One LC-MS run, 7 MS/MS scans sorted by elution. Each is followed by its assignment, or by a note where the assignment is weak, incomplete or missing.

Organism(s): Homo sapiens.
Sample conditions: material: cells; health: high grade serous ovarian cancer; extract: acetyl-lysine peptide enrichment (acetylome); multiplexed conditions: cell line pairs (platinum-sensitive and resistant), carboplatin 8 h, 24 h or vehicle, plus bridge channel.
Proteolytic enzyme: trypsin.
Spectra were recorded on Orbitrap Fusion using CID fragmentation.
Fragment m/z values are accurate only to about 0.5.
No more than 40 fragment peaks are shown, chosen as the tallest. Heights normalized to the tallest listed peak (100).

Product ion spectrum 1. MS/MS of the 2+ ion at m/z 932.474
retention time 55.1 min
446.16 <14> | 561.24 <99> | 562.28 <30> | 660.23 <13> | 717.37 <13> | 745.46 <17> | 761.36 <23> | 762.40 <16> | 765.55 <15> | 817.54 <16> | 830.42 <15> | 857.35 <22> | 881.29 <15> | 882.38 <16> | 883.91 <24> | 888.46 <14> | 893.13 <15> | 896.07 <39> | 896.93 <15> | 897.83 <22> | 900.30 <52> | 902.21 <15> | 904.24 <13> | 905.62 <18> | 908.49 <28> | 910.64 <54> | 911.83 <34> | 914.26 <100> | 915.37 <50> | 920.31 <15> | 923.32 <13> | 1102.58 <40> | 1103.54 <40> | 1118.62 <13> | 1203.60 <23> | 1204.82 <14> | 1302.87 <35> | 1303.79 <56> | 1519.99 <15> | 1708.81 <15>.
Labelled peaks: y6 745.46, y9 +PME 1102.58, y10 +T 1203.60, y11 +V 1302.87, b2 +[TMT6plex]-SE 446.16, b3 +D 561.24, b4 +V 660.23, b5 +T 761.36, b8 +PME 1118.62, y7-NH3 857.35, a6 830.42, b3 M+1 562.28
What it could be:
* [TMT6plex]-SEDVTPMEVTAEK[Acetyl]R picked at isotope +1 (fairly high, 85%)
* anything else (very low, 15%)

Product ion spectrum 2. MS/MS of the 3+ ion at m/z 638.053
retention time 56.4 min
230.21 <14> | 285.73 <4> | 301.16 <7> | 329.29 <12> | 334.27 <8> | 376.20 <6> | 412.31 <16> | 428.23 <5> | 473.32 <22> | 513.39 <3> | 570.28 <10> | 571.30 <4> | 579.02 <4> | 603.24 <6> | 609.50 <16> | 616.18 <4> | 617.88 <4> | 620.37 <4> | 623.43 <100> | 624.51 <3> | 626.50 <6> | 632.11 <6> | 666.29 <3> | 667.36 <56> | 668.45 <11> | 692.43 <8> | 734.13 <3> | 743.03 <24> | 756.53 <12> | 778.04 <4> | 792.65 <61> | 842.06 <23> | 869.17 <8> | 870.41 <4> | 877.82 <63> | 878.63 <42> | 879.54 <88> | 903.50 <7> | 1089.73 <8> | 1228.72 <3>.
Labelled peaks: y1 +K[TMT6plex] 376.20, y2 +P 473.32, y3 +P 570.28, y3++ 285.73, y4 +P 667.36, y4++ 334.27, y5++ +R 412.31, y8++ +FGE 579.02, y10++ +GK[Acetyl] 692.43, y11++ +T 743.03, y12++ +V 792.65, b1 +[TMT6plex]-V 329.29, b2 +V 428.23, b5 +TGK[Acetyl] 756.53, b6 +F 903.50, b8 +GE 1089.73, b9++ +R 623.43, y11-H2O++ 734.13, b9-NH3 1228.72, a1 301.16, prec-H2O+++ 632.11, y3 M+1 571.30, y4 M+1 668.45
What it could be:
* [TMT6plex]-VVTGK[Acetyl]FGERPPPK[TMT6plex] (high, 99%)

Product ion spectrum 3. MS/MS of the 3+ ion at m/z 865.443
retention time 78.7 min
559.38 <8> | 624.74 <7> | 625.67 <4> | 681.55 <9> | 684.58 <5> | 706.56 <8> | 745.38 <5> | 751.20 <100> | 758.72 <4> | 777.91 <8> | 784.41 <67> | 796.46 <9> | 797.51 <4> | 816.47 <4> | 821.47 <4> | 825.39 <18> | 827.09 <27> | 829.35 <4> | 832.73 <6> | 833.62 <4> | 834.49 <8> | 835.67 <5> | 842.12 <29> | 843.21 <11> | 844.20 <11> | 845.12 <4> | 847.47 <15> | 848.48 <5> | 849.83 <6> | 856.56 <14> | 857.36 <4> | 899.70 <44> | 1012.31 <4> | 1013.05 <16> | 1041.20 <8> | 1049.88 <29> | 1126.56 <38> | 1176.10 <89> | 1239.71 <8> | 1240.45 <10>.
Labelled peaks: y7 796.46, b12++ 706.56, b14++ +DR 842.12, b15++ +D 899.70, b18++ +PEG 1041.20, b19++ +K[Acetyl] 1126.56, b19+++ 751.20, b20+++ +V 784.41, b21++ +Q 1239.71, b21+++ 827.09, y7 M+1 797.51
What it could be:
* [TMT6plex]-GVNTGAVGSYIYDRDPEGK[Acetyl]VQP picked at isotope +1 (medium, 65%)
* anything else (very low, 35%)

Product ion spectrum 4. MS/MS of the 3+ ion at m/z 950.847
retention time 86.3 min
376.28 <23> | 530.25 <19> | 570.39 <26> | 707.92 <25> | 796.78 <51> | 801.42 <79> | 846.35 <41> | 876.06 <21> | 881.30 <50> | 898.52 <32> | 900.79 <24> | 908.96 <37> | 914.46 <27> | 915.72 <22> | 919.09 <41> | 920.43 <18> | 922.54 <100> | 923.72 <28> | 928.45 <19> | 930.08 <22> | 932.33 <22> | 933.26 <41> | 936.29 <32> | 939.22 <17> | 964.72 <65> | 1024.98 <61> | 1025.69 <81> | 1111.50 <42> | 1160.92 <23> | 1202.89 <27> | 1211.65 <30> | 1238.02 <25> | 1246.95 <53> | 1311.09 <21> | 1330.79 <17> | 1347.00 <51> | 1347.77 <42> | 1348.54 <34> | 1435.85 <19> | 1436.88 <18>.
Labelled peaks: y1 +K[TMT6plex] 376.28, y6 922.54, y11 1435.85, y12++ +R 796.78, y16++ 1024.98, y19++ +VGD 1160.92, y21++ +AT 1246.95, b3 +[TMT6plex]-QAT 530.25, b6 +VGD 801.42, b7 +I 914.46, b11++ 707.92, b16++ 964.72, y18++ or b9-H2O 1111.50, b21++ or y21-H2O++ 1238.02, y6 M+1 923.72, y11 M+1 1436.88
What it could be:
* [TMT6plex]-QATVGDINTERPGMLDFTGK[Acetyl]AK[TMT6plex] picked at isotope +1 (fairly high, 90%)

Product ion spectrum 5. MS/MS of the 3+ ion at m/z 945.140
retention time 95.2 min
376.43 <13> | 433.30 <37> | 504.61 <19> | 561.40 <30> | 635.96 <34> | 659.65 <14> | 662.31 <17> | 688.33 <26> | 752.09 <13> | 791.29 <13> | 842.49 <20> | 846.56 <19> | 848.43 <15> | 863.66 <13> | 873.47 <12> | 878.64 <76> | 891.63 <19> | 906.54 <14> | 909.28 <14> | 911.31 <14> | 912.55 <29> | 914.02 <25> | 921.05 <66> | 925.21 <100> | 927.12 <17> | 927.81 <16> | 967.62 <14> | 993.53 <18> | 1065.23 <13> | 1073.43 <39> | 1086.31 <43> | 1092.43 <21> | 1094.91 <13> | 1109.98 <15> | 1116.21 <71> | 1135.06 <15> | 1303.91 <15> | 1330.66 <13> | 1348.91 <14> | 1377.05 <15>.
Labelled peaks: y6 878.64, y7 +D 993.53, y8 +V 1092.43, y10++ +PQ 659.65, y11++ +G 688.33, y12++ +Q 752.09, b6 873.47, b10 1330.66, y3-H2O 433.30, y4-H2O 561.40
What it could be:
* [TMT6plex]-VGNPFELDTQQGPQVDK[Acetyl]EQFER picked at isotope +1 (medium, 70%)
* anything else (very low, 30%)

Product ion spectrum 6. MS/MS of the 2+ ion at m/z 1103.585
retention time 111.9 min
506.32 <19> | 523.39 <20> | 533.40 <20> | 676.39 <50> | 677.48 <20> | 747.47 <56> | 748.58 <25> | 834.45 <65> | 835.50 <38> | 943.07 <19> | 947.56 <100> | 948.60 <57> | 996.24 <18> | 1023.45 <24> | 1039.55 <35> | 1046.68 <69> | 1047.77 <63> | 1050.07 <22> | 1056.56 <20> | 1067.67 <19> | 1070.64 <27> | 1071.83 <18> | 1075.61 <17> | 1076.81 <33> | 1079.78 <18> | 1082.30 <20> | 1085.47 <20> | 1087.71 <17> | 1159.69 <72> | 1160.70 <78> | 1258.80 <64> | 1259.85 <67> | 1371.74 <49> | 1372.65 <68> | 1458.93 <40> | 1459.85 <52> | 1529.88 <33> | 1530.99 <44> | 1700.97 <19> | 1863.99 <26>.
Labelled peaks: y4 533.40, y8 947.56, y10 +LV 1159.69, y12 +PD 1371.74, y13 +S 1458.93, y14 +A 1529.88, b2 +[TMT6plex]-LY 506.32, b3 +K[Acetyl] 676.39, b4 +A 747.47, b5 +S 834.45, b9 1258.80, y9 or b7 1046.68, b3 M+1 677.48, b4 M+1 748.58, b5 M+1 835.50, y8 M+1 948.60
What it could be:
* [TMT6plex]-LYK[Acetyl]ASPDLVPMGEWTAR picked at isotope +1 (high, 99%)

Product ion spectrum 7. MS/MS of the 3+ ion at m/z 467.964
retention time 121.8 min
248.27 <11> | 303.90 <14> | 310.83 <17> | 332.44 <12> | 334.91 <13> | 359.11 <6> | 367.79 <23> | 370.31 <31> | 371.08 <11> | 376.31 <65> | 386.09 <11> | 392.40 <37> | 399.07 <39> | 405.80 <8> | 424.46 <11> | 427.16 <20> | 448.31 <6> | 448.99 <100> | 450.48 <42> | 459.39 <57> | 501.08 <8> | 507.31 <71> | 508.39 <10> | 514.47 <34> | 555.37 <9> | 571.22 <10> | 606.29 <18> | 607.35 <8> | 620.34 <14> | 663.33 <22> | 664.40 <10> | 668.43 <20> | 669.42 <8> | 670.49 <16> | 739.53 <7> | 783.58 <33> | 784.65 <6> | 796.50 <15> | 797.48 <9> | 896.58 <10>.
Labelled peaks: y4 459.39, y5 +F 606.29, y5++ 303.90, y6 +G 663.33, y6++ 332.44, y7++ +A 367.79, y8++ +L 424.46, b3 +[TMT6plex]-ILV 555.37, b4 +L 668.43, b4++ 334.91, b5 +A 739.53, b5++ 370.31, b6 +G 796.50, b6++ 399.07, b8++ +FG 501.08, y5 M+1 607.35, y6 M+1 664.40, b4 M+1 669.42, b6 M+1 797.48
What it could be:
* [TMT6plex]-ILVLAGFGNLR (high, 99%)